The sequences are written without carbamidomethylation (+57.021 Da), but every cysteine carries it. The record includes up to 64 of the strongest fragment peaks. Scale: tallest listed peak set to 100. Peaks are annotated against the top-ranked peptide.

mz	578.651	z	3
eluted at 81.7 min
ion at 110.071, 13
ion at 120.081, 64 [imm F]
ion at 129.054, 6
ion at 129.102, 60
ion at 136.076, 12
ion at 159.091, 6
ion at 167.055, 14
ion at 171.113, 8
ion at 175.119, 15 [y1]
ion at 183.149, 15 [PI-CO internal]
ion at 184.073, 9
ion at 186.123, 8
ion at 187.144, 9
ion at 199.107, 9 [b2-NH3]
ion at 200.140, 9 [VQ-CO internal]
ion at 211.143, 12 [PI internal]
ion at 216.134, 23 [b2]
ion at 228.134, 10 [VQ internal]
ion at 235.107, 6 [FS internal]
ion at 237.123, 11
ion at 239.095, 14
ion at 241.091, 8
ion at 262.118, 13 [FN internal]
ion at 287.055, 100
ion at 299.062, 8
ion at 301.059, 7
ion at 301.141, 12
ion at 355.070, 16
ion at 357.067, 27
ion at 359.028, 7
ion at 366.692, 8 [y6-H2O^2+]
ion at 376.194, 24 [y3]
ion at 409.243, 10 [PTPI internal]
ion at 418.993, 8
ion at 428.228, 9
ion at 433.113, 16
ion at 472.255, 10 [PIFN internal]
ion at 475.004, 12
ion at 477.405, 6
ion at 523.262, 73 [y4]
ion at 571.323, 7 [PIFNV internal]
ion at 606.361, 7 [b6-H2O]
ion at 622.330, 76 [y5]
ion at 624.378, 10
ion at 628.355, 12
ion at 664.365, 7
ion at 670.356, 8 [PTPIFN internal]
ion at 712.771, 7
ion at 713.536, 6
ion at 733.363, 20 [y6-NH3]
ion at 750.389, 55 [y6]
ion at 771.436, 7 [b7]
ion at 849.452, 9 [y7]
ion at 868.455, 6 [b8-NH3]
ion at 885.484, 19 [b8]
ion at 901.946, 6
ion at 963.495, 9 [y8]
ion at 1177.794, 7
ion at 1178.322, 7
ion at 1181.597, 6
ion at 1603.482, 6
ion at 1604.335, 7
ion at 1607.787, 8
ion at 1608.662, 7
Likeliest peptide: SKPTPIFNVQVFSNR (near certain)
PTMs: none | Molecular formula: C79H124N22O22 | Bond coverage: 8 of 14 | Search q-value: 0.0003 | Species: Phaffia rhodozyma | Neutral mass: 1732.931 Da | Residues whose order the peaks leave open: S1-K2, P3-F7, S13-N14

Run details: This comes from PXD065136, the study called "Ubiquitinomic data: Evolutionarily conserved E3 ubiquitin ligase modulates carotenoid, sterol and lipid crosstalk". Material from Phaffia rhodozyma was analysed. Conditions of this sample: strain: CBS 6938; material: cells; time: 12 h culture; extract: K-ε-GG ubiquitin remnant peptide enrichment. Digestion: trypsin. Acquisition details: instrument Q Exactive HF-X, fragmentation HCD.